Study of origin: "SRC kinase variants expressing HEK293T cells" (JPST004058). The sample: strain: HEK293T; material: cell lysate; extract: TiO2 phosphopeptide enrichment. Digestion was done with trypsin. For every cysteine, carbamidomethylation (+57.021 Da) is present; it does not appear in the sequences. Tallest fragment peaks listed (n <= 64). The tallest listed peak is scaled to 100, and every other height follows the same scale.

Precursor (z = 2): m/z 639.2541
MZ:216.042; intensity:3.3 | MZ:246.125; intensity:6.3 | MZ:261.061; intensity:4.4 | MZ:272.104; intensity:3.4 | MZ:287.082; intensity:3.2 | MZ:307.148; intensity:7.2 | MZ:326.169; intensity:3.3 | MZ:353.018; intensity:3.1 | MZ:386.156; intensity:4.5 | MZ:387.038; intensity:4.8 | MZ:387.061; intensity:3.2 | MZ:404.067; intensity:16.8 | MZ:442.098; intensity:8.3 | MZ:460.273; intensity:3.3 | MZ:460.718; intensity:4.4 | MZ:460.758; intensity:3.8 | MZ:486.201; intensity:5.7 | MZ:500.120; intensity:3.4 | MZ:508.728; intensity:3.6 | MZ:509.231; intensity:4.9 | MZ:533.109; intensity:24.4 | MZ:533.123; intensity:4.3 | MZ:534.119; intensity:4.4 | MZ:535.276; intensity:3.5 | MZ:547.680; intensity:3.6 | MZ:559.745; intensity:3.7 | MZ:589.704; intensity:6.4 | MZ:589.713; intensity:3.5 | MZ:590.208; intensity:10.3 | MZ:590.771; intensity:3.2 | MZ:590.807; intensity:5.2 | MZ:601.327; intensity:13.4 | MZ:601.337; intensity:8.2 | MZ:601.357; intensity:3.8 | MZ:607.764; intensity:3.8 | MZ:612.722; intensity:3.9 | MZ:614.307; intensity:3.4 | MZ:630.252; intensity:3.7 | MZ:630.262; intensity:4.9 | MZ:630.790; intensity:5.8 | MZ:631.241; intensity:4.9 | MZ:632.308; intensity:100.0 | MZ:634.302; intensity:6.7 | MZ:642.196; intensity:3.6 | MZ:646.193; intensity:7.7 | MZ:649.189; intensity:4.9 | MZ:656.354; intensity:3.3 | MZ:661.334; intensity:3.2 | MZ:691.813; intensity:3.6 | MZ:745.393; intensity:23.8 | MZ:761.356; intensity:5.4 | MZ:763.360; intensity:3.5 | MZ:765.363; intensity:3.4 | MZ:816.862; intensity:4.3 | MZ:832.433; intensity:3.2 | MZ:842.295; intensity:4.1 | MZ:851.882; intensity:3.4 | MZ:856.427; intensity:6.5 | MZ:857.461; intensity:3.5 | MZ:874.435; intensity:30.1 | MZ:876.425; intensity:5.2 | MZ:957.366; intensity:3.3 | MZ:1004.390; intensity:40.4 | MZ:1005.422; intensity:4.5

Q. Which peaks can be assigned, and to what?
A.
- y2, 307.15
- y5, 632.31
- y6, 745.39
- y7, 874.44
- b2, 404.07
- b3, 533.11
- b4, 646.19
- y5-H2O, 614.31
- y7-H2O, 856.43
- y8-H2O²⁺, 508.73
- y8-NH3²⁺, 509.23
- a1, 216.04
- precursor-H2O²⁺, 630.25
- int PVE, 326.17
- int PVEC, 486.20

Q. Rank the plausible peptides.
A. Y[+79.9663]CELPVECK
Confidence in the match: 99%

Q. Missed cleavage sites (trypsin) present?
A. None were missed.